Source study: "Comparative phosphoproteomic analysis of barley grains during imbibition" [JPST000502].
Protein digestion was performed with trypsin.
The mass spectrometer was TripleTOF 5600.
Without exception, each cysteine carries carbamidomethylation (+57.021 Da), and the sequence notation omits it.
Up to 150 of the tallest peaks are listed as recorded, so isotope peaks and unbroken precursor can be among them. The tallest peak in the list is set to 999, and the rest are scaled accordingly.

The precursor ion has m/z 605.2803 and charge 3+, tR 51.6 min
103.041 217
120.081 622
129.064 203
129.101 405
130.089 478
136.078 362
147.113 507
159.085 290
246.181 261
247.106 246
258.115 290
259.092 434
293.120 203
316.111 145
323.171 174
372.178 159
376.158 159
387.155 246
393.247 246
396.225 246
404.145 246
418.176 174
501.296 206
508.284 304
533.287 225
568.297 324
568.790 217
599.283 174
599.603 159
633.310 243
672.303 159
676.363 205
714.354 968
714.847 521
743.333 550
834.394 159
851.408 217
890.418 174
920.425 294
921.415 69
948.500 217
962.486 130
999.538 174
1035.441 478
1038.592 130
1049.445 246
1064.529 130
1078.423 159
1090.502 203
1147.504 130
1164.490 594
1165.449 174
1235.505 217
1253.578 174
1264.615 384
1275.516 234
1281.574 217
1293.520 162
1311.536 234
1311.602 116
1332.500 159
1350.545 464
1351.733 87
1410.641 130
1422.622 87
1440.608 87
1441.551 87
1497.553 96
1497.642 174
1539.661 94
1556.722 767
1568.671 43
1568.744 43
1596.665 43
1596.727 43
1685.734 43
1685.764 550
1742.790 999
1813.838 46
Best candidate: AGEEYEAGRDLDDFVK, probability 99%
Modifications: none
Formula: C78H116N20O30
Error: +1.3 ppm
Share of listed intensity explained: 47%
Bond coverage: 13 of 15
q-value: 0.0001
Measured neutral mass: 1812.819 Da
Residues the ladder does not order: G8-R9, L11-D12
Identified fragments:
| m/z | ion |
|---|---|
| 120.081 | immonium F |
| 129.064 | b2 |
| 129.101 | y1-18 |
| 130.089 | y1-17 |
| 136.078 | immonium Y |
| 147.113 | y1 |
| 246.181 | y2 |
| 259.092 | internal-EE |
| 316.111 | internal-GEE |
| 387.155 | b4 |
| 393.247 | y3 |
| 508.284 | y4 |
| 568.297 | y10^2+ |
| 599.283 | precursor-18^3+ |
| 599.603 | precursor-17^3+ |
| 714.354 | y12^2+ |
| 834.394 | y7-17 |
| 851.408 | y7 |
| 1064.529 | y9 |
| 1078.423 | b10 |
| 1264.615 | y11 |
| 1410.641 | y12-17 |
| 1556.722 | y13 |
| 1568.671 | b14 |
| 1685.764 | y14 |
| 1742.790 | y15 |